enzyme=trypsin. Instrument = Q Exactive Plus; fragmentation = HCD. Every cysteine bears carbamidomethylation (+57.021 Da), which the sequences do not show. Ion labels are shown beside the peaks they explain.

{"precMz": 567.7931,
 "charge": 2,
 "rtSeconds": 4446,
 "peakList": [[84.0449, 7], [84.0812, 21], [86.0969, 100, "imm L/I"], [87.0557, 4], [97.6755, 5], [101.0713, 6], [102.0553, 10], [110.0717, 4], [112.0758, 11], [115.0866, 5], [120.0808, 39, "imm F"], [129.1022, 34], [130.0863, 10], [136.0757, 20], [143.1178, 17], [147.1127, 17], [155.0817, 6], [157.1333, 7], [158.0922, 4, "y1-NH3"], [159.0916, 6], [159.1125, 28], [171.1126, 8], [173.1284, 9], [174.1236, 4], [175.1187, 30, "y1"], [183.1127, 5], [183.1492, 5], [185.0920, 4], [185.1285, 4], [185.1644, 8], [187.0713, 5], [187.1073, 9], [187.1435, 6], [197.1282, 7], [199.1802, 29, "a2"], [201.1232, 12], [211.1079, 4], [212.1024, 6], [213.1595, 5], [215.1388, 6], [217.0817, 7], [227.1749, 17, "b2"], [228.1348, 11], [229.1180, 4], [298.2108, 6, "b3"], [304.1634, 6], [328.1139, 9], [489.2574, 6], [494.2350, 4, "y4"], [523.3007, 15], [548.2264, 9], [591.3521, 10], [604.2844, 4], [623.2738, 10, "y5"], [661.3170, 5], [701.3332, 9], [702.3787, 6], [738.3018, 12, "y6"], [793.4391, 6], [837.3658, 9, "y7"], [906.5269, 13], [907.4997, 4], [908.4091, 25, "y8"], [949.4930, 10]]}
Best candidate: LLAVDQ[+0.9840]GFDR (very high)
PTMs: deamidation on Q6; Observed mass: 1133.572 Da; Residues the ladder does not order: G7-D9